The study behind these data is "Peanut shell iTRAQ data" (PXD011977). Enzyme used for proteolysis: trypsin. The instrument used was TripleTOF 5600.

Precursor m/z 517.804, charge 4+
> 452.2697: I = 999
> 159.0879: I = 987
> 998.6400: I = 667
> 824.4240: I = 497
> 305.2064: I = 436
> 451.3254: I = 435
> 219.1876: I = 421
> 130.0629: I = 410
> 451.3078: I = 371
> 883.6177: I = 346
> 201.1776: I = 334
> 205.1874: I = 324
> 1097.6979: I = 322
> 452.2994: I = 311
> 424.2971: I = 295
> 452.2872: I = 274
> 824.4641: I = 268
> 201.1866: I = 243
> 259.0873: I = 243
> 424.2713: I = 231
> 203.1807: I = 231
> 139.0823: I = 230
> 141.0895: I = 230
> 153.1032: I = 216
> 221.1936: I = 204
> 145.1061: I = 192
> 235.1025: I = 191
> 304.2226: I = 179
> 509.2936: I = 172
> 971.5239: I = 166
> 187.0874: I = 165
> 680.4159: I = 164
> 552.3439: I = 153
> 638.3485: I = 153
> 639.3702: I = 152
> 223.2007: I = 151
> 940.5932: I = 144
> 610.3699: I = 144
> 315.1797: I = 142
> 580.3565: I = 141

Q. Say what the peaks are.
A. 451.3254 y1 +K[+304.2054] | 883.6177 y2 +K[+304.2054] | 998.6400 y3 +D | 1097.6979 y4 +V | 680.4159 y6++ +DF | 452.2872 b1 +[+304.2054]-F | 638.3485 b2 +W | 824.4240 b4 +AD | 610.3699 a2

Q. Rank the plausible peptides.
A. [+304.2054]-FWADFVDK[+304.2054]K[+304.2054] (99%)

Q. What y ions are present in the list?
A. y1, y2, y3, y4 and y6.